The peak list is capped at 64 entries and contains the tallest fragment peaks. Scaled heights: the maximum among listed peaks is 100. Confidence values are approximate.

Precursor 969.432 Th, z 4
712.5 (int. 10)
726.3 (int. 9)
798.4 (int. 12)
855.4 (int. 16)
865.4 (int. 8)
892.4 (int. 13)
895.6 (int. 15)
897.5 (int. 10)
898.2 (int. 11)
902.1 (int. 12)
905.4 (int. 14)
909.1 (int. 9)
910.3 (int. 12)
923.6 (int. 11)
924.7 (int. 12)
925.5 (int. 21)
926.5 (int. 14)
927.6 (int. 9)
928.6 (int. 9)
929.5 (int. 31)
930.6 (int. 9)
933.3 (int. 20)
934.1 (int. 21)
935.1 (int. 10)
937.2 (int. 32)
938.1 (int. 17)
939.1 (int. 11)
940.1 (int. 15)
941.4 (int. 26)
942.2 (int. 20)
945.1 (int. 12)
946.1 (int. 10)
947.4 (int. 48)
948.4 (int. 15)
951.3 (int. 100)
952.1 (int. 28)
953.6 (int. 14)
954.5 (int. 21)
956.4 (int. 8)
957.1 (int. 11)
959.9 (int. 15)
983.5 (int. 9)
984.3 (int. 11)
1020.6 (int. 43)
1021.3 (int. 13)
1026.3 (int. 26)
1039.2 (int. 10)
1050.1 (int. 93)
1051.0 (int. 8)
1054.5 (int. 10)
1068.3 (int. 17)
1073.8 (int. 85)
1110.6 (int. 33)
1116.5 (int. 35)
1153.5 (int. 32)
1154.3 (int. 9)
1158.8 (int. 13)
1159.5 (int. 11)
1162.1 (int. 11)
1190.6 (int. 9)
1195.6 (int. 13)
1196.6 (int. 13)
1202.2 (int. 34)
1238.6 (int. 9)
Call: AAQEQQAAQGAEQAQDN(+0.98)GPKDDNVVDADFKEVDEDK - 0.55; or AAQEQQAAQGAEQAQDNGPKDDN(+0.98)VVDADFKEVDEDK - 0.15
Too few site-determining ions to place the modification firmly.
Fragment ions, taking the likeliest candidate:
y(10)	1195.6
y(29)^3	1050.1
y(30)^3	1073.8
y(33)^3	1202.2
b(8)	798.4
b(10)	983.5
b(11)	1054.5
y(31)^3 or y(20)-H2O^2	1116.5

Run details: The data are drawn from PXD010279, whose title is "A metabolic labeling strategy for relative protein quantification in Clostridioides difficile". Sample from Clostridioides difficile 630. Recorded for this sample: strain: 630Δerm; material: cells; extract: cytosolic protein fraction; medium: brain heart infusion (BHI) complex medium; time: early stationary phase; internal standard: 15N-labelled cells grown on 15N-CDCM. Proteins were cut into peptides with trypsin. Spectra were recorded on LTQ Orbitrap Velos using CID fragmentation. The fragment scans are low resolution (about ±0.5 m/z).